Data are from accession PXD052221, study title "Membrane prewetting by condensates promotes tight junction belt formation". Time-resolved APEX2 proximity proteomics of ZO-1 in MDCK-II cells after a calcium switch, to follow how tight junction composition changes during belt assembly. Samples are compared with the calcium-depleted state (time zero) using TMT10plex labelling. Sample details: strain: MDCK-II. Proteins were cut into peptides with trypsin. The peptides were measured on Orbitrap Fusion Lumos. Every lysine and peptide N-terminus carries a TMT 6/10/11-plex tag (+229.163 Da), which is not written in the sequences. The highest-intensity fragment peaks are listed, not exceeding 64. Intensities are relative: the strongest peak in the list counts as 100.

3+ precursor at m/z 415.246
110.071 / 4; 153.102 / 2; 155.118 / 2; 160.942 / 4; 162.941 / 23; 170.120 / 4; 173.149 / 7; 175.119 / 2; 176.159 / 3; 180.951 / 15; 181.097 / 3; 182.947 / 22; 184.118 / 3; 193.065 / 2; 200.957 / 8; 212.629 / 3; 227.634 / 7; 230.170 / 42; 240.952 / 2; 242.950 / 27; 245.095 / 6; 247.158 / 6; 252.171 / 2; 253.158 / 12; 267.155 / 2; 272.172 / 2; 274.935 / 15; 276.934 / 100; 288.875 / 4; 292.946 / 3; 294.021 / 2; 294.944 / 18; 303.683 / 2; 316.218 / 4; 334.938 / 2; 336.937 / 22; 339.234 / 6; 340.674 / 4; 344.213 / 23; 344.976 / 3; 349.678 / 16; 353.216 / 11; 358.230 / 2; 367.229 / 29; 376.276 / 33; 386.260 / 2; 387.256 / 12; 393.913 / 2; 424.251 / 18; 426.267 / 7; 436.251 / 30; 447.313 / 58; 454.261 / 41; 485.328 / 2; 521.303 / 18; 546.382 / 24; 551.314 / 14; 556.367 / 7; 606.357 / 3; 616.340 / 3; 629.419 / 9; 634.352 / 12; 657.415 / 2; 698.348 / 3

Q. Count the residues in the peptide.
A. A total of 7 residues.

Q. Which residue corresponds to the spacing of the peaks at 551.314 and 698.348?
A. Taking the difference yields 147.034, in agreement with methionine (M) with oxidation, residue mass 147.035.

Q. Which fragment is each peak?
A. 110.07 (immonium H), 184.12 (b1^2+), 227.63 (b2^2+), 230.17 (tag ion), 267.16 (b3-H2O^2+), 339.23 (a1), 340.67 (b4-H2O^2+), 349.68 (b4^2+), 367.23 (b1), 376.28 (y1), 393.91 (prec-CH4SO^3+), 426.27 (a2), 436.25 (b2-H2O), 447.31 (y2), 454.26 (b2), 546.38 (y3), 551.31 (b3), 629.42 (y4-CH4SO), 634.35 (b4-CH4SO), 698.35 (b4)

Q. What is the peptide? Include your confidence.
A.
1. HSPM[Oxidation]VAK (confidence 0.99)

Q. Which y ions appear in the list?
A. y1, y2 and y3.

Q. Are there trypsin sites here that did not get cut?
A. It has none.

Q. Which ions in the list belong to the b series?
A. b1, b2, b3 and b4.

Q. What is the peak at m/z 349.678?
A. m/z 349.678 = b4^2+; the first 4 residues (HSPM), charge 2+.